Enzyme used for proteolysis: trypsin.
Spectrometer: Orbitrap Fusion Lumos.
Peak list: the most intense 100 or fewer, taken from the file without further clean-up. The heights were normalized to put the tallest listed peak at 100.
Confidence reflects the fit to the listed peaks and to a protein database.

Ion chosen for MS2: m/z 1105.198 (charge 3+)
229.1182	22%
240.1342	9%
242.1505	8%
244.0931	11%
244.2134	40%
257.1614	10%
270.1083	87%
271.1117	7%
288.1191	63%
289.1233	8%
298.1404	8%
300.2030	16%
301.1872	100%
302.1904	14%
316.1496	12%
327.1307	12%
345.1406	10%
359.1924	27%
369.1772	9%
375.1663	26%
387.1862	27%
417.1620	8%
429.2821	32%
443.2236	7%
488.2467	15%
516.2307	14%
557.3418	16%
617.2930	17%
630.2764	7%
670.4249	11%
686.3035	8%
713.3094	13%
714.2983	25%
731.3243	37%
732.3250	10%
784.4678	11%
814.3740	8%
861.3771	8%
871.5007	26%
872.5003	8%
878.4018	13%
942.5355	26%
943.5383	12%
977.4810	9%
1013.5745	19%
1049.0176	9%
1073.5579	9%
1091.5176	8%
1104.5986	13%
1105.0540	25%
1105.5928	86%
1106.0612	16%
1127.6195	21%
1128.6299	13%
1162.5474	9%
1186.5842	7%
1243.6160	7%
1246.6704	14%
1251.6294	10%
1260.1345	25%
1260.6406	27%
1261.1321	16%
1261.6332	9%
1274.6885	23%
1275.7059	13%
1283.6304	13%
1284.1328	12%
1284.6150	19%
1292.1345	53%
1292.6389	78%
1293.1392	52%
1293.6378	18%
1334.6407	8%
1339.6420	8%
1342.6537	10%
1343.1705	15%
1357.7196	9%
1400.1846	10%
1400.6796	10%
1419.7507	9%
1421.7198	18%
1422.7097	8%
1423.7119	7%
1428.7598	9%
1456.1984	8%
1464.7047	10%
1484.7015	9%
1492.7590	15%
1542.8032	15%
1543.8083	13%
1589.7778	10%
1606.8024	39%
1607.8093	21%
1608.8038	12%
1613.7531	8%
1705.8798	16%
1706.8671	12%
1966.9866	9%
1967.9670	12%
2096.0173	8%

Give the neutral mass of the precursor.
3312.572 Da, where the mass equals 3 times (m/z − 1.00728).

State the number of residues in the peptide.
Residues: 30.

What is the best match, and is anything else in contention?
* ASEVENTPNYLENFVNAM(ox)FNAASNLQKPGK - 0.99

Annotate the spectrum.
y3 = 301.1872; y4 = 429.2821; y5 = 557.3418; y6 = 670.4249; y7 = 784.4678; y8 = 871.5007; y9 = 942.5355; y10 = 1013.5745; y11 = 1127.6195; y12 = 1274.6885; y13 = 1421.7198; y14 = 1492.7590; y15 = 1606.8024; y16 = 1705.8798; y18 = 1966.9866; y19 = 2096.0173; y21++ = 1186.5842; y22++ = 1243.6160; y23++ = 1292.1345; y24++ = 1342.6537; b3 = 288.1191; b4 = 387.1862; b5 = 516.2307; b6 = 630.2764; b7 = 731.3243; y13-CH4SO = 1357.7196; y14-CH4SO = 1428.7598; y15-CH4SO = 1542.8032; y15-NH3 = 1589.7778; y23-CH4SO++ = 1260.1345; y23-NH3++ = 1283.6304; b3-H2O = 270.1083; b4-H2O = 369.1772; b7-H2O = 713.3094; b7-NH3 = 714.2983; a4 = 359.1924; int EV = 229.1182; int LQ = 242.1505; int EN = 244.0931; int QK = 257.1614; int SEV-H2O = 298.1404; int SEV = 316.1496; int ENT-H2O = 327.1307; int ENT = 345.1406; int PNY = 375.1663; int SNLQ = 443.2236; int PNYL = 488.2467; int PNYLE = 617.2930; b3-H2O iso1 = 271.1117; b3 iso1 = 289.1233; y3 iso1 = 302.1904; b7 iso1 = 732.3250; y8 iso1 = 872.5003; y9 iso1 = 943.5383; y11 iso1 = 1128.6299; y23-CH4SO++ iso1 = 1260.6406; y23-CH4SO++ iso2 = 1261.1321; y23-CH4SO++ iso3 = 1261.6332; y23-NH3++ iso1 = 1284.1328; y23++ iso1 = 1292.6389; y23++ iso2 = 1293.1392; y23++ iso3 = 1293.6378; y15-CH4SO iso1 = 1543.8083; y15 iso1 = 1607.8093; y15 iso2 = 1608.8038

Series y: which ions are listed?
y3, y4, y5, y6, y7, y8, y9, y10, y11, y12, y13, y14, y15, y16, y18, y19, y21, y22, y23 and y24.

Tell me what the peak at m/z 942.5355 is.
At m/z 942.5355 the ion is y9, which denotes the last 9 residues (ASNLQKPGK), charge 1+.

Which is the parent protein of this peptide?
Phosphoglucomutase (PGM, O15820), residues 27 to 56.